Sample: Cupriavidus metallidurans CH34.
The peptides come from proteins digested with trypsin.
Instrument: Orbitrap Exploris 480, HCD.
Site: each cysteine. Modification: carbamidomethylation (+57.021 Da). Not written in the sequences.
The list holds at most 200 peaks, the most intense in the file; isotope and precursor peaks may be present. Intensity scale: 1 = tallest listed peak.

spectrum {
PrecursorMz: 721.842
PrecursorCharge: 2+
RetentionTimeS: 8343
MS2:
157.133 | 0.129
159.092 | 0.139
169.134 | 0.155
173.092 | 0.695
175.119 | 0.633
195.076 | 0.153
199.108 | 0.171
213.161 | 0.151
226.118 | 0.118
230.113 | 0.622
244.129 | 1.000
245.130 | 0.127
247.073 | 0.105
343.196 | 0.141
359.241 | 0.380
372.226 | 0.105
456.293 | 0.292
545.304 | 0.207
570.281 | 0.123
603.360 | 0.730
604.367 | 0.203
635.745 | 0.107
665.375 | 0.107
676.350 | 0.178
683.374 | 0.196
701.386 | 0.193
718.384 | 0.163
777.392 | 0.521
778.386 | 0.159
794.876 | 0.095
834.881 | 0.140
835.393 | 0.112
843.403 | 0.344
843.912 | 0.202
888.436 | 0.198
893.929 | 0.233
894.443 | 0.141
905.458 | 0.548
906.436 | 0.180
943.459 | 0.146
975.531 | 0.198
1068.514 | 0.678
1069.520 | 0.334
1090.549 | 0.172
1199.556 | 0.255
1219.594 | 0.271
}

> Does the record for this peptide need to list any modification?
No modification to report.

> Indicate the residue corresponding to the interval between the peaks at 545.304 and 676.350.
A residue mass of 131.040, that of methionine (M), matches the observed gap of 131.046.

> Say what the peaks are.
b2 = 173.092, y1 = 175.119, b3-H2O = 226.118, QT internal = 230.113, b3 = 244.129, b3 isotope = 245.130, y3 = 359.241, y5 = 545.304, y6 = 676.350, y7 = 777.392, y8 = 905.458, y9 = 1068.514, y9 isotope = 1069.520, y10 = 1199.556

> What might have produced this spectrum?
TAAMYQTMADALR - firm

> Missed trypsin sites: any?
Zero missed sites.

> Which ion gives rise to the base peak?
You are looking at b3 at m/z 244.129, which corresponds to the first 3 residues (TAA), charge 1+.

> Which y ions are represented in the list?
y1, y3, y5, y6, y7, y8, y9 and y10.

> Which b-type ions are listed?
b2 and b3.